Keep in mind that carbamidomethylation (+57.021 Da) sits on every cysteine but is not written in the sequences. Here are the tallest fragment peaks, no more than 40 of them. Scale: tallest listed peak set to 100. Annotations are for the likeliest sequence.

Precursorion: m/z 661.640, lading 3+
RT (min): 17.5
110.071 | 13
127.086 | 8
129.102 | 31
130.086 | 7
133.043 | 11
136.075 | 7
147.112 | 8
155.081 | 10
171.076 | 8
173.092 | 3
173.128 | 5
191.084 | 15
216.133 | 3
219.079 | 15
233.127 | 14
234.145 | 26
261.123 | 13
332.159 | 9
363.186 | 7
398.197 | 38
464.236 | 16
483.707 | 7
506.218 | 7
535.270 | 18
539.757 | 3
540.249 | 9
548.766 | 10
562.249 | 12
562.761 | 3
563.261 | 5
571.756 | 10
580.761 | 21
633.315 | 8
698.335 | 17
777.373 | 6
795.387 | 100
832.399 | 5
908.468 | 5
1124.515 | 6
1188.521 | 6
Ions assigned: y1 = 147.11; y2 = 234.15; y3 = 363.19; y4 = 464.24; y5 = 535.27; y6 = 698.34; y7 = 795.39; y7++ = 398.20; y8 = 908.47; y14++ = 832.40; b2 = 219.08; b10 = 1188.52; y1-H2O = 129.10; y1-NH3 = 130.09; y2-H2O = 216.13; y3-H2O++ = 173.09; y7-H2O = 777.37; b2-CH4SO = 155.08; b10-CH4SO = 1124.52; a2 = 191.08; int(PY-CO) = 233.13; int(PY) = 261.12; int(PYA) = 332.16; int(PYATE) = 562.25; imm. H = 110.07; imm. C(cam) = 133.04; imm. Y = 136.08
Top candidate: M[+15.9949]ATHQKDCSLPYATESK
Match probability: 0.99
PTMs: oxidation on M1 | Chemical formula: C82H131N23O30S2 | Calculated mass: 1981.8874 Da | Explained intensity: 80% | Protein: Fibulin-1 (FBLN1, P23142) | Neutral mass: 1981.898 Da | Order not shown by the fragments: M1-A2, H4-S9

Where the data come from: The biological material was derived from Homo sapiens. Recorded for this sample: material: urine; clinical group: healthy; extract: protein fraction (ultrafiltration retentate, digested); fraction: fraction 7-9; method: LC-MS/MS, Q Exactive. Fragmentation method: HCD.